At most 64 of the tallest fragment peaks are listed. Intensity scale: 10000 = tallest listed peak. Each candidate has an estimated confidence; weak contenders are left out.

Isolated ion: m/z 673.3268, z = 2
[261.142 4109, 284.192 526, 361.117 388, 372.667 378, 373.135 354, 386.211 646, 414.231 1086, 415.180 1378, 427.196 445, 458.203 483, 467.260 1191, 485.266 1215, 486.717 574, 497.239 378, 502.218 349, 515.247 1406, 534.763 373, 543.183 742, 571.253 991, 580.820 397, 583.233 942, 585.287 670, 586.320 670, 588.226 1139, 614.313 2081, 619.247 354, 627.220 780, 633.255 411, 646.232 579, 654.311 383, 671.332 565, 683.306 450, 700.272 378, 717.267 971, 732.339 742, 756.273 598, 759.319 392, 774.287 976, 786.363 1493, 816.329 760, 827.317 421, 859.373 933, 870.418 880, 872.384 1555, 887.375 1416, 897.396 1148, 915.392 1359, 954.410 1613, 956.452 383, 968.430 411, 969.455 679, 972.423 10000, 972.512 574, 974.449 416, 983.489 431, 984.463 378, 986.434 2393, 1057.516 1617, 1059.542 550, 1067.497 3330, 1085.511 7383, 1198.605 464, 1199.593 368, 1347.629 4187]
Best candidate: VVAGSAEGDEGLLE - 0.99
PTMs: none
Calculated mass: 1344.6409 Da
Error: -1.4 ppm
Matched intensity: 55%
Taxon: Caulobacter vibrioides
Observed mass: 1344.639 Da
Residues whose order the peaks leave open: V1-S5
Fragment ions: [(261.14, "y2"), (373.14, "AEGD internal"), (414.23, "b5"), (415.18, "DEGL internal"), (467.26, "b6-H2O"), (485.27, "b6"), (586.32, "a7"), (614.31, "b7"), (671.33, "b8"), (732.34, "y7"), (786.36, "b9"), (897.40, "b10-H2O"), (915.39, "b10"), (954.41, "b11-H2O"), (972.42, "b11"), (1057.52, "a12"), (1067.50, "b12-H2O"), (1085.51, "b12"), (1198.61, "b13")]

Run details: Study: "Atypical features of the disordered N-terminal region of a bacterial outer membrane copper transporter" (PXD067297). The sample analysed here came from Caulobacter vibrioides NA1000. Recorded for this sample: strain: NA1000; medium: PYE. Proteolysis was carried out with trypsin. Mass spectrometer: timsTOF Pro.